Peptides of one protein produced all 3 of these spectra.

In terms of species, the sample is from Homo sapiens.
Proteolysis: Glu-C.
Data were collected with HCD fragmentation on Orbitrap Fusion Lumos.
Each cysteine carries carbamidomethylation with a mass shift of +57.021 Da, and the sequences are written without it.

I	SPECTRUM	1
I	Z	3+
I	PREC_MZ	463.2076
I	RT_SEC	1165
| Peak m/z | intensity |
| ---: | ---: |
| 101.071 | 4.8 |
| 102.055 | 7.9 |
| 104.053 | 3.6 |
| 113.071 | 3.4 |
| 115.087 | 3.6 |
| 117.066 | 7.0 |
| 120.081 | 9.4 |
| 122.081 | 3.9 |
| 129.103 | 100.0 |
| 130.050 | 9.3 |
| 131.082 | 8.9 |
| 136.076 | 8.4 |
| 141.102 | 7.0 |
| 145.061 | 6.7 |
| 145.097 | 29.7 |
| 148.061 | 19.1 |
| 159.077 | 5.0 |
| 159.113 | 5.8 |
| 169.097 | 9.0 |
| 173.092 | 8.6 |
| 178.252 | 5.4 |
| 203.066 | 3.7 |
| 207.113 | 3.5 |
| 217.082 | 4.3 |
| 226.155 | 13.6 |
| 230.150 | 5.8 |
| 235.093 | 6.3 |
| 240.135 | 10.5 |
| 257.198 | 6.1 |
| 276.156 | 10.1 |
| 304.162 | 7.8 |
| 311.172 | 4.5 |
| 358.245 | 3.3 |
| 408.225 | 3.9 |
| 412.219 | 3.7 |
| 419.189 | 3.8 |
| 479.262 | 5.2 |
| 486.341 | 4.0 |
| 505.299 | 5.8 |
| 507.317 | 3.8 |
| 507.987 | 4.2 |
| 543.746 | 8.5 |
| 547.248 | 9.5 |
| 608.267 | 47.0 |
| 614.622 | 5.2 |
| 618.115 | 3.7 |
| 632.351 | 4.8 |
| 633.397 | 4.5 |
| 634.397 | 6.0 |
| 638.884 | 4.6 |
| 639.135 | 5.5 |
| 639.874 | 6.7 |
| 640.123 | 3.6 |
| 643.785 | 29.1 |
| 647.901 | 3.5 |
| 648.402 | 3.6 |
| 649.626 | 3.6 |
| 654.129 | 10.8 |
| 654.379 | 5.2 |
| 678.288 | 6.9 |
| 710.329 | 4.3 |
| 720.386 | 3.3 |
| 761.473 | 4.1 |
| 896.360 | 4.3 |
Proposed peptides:
1. TAYRSMMQDRE: confident
Peaks accounted for:
* 101.071 = imm(Q)
* 102.055 = imm(E)
* 104.053 = imm(M)
* 130.050 = y1-H2O
* 136.076 = imm(Y)
* 145.097 = a2
* 148.061 = y1
* 173.092 = b2
* 304.162 = y2
* 419.189 = y3
* 547.248 = y4
* 608.267 = y9++
* 643.785 = y10++
* 678.288 = y5
* 710.329 = b6
* 896.360 = y7

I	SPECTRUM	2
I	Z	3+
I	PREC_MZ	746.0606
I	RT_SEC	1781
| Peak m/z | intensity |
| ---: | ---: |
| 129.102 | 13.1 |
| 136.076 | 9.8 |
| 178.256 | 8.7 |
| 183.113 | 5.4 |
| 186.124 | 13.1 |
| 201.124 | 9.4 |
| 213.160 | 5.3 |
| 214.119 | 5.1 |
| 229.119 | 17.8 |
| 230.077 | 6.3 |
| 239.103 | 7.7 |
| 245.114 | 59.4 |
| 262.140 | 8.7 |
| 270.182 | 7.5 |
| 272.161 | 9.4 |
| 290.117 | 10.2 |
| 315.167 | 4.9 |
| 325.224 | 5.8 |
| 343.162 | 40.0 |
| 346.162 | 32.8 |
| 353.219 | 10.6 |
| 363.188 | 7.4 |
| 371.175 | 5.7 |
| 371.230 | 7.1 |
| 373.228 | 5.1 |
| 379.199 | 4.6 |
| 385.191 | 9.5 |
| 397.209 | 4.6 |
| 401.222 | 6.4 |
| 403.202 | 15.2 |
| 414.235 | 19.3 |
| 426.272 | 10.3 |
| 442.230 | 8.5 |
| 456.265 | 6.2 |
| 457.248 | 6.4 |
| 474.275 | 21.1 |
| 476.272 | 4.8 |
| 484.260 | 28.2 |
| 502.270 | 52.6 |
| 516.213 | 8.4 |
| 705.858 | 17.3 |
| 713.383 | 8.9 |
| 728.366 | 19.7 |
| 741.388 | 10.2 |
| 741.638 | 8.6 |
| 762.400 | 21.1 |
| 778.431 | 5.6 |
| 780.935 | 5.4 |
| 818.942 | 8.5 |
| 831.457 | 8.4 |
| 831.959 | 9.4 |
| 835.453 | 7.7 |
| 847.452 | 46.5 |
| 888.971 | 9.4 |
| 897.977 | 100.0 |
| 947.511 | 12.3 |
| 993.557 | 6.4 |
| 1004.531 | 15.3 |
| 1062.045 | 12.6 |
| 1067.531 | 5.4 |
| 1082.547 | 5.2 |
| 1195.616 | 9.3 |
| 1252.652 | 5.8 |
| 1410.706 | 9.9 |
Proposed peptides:
1. LDNVTGLLSQSDSKSSKLTKD: confident
Peaks accounted for:
* 186.124 = internal-NV-CO
* 201.124 = a2
* 214.119 = internal-NV
* 229.119 = b2
* 230.077 = internal-DN
* 245.114 = y2-NH3
* 262.140 = y2
* 272.161 = internal-TGL
* 315.167 = a3
* 343.162 = b3
* 346.162 = y3-NH3
* 363.188 = y3
* 371.230 = internal-VTGL
* 414.235 = a4
* 442.230 = b4
* 476.272 = y4
* 705.858 = y13++
* 713.383 = b7
* 762.400 = y14++
* 778.431 = y7
* 818.942 = y15++
* 847.452 = y16++
* 888.971 = y17-H2O++
* 897.977 = y17++
* 947.511 = y18++
* 993.557 = y9
* 1004.531 = y19++
* 1062.045 = y20++
* 1195.616 = y11
* 1410.706 = y13

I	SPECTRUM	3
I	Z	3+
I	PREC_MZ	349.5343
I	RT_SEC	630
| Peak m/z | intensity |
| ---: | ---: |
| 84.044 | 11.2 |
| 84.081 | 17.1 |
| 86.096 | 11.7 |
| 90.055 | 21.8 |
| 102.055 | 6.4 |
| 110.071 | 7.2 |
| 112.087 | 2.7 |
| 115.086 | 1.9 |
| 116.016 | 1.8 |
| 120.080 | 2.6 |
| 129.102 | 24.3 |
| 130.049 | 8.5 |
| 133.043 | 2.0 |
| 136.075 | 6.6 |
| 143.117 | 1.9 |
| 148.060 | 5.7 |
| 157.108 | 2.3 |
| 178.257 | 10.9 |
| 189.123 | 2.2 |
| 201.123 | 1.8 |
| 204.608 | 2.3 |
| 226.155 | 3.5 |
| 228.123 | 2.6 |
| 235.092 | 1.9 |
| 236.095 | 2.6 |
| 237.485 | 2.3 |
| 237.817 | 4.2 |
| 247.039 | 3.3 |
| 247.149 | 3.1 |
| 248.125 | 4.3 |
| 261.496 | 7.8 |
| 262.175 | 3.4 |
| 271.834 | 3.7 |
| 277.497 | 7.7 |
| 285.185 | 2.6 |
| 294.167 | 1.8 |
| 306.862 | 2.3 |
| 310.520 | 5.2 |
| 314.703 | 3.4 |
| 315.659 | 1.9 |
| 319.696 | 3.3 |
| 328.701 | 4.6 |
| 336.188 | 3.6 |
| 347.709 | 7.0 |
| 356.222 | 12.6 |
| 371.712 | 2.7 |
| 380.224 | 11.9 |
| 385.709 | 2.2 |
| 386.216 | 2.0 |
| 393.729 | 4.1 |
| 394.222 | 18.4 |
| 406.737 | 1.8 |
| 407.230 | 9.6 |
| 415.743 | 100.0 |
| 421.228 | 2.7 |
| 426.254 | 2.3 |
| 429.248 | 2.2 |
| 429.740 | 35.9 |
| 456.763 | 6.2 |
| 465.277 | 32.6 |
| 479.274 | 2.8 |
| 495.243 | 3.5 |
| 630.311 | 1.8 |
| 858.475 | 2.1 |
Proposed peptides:
1. RKQRSMAVA: confident
Peaks accounted for:
* 84.044 = imm(Q-NH3)
* 84.081 = imm(K-NH3)
* 90.055 = y1
* 112.087 = imm(R-NH3)
* 189.123 = y2
* 285.185 = b4++
* 319.696 = b5-H2O++
* 328.701 = b5++
* 385.709 = b6-NH3++
* 394.222 = b6++
* 421.228 = b7-NH3++
* 429.740 = b7++
* 479.274 = b8++
* 858.475 = b7

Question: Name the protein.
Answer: Myosin-9 (MYH9, P35579).